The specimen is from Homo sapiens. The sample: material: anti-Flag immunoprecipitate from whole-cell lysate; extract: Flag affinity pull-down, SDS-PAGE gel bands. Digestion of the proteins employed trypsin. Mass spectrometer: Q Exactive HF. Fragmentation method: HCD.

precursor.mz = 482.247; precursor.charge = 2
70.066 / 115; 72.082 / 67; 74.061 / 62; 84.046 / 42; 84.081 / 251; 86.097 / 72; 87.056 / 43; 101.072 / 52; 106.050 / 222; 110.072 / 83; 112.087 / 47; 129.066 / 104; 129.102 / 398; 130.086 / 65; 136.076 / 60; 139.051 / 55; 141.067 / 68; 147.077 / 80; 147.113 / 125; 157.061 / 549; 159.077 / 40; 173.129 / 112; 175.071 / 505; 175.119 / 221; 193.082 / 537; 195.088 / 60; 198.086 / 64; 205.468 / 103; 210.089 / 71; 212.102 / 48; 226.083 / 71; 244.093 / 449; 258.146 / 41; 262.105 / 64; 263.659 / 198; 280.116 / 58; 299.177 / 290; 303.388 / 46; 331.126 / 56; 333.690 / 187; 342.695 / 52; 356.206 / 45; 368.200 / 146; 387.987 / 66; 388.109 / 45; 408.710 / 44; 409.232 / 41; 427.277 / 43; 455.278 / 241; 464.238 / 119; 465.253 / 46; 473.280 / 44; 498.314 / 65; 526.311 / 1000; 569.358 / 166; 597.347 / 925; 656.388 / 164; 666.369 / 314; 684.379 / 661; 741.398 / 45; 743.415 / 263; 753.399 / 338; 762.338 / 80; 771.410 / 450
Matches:
1. [Carbamidomethyl]-RAAVAASSSS, 0.60
Neutral mass: 962.479 Da
Fragment assignments:
ion	m/z
y1 +S	106.050
y2 +S	193.082
y3 +S	280.116
b3 +[Carbamidomethyl]-RAA	356.206
b4 +V	455.278
b5 +A	526.311
b5 2+	263.659
b6 +A	597.347
b6 2+	299.177
b7 +S	684.379
b7 2+	342.695
b8 +S	771.410
y2-H2O	175.071
y3-H2O	262.105
b7-H2O	666.369
b7-H2O 2+	333.690
b8-H2O	753.399
a4	427.277
a5	498.314
a6	569.358
a7	656.388
a8	743.415
internal-AS-H2O	141.067
internal-AS	159.077
immonium V	72.082
immonium R-NH3	112.087